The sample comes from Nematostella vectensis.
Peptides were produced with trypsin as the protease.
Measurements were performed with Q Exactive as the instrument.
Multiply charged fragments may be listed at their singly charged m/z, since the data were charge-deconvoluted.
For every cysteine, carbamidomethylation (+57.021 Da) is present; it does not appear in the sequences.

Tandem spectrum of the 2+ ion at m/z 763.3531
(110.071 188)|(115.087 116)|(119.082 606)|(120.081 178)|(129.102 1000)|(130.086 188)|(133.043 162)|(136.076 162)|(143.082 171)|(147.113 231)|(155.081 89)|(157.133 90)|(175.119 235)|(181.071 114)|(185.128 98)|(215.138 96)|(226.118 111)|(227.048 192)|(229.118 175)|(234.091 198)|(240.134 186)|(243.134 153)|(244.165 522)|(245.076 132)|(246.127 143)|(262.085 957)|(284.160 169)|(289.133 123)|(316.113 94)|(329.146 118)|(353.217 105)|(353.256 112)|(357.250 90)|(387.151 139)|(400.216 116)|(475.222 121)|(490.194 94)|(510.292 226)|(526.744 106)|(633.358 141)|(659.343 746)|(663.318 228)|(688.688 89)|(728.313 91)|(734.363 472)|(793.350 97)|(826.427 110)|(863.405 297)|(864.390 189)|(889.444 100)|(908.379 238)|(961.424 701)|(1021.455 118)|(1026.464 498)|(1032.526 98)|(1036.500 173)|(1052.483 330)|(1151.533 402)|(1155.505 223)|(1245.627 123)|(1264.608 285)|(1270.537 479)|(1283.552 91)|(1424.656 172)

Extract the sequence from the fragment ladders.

A precursor at m/z 763.3531 with charge 2+ means a neutral mass of 1524.692 Da.

The y ions, taken from the C-terminus, build up from water plus a proton (19.018):
y1 147.113: +128.095 = K
y2 244.165: +97.052 = P
y3 357.250: +113.085 = L/I
y? 889.444: +532.194 = a gap (residues unknown)
y? 1036.500: +147.056 = F
y? 1151.533: +115.033 = D
y? 1264.608: +113.075 = L/I
y? 1424.656: +160.048 = C(+57.02)
Last y -> MH+ (whole peptide): 101.04 = T

The b series is read from the N-terminus and starts from a proton (1.007):
b2 262.085: +261.078 = possibly C(+57.02) + T, or M(+15.99) + N (order not shown)
b4 490.194: +228.109 = possibly D + L/I, or E + V, or M + P (order not shown)

Together the steps give TCLDF{532.194}LPK, with each open stretch written as its mass. Read L as L or I.

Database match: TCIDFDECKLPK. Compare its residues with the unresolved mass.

Gap 532.194 -> DEC[Carbamidomethyl]K (532.195)
The peptide's calculated mass is 1524.695 Da.

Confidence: 99%
What each peak is: 129.10 y1-H2O | 262.09 b2 | 244.17 y2 | 1151.53 y9 | 1264.61 y10 | 147.11 y1 | 234.09 a2 | 130.09 y1-NH3 | 120.08 F immonium | 1036.50 y8 | 1424.66 y11 | 133.04 C(cam) immonium | 889.44 y7 | 490.19 b4 | 357.25 y3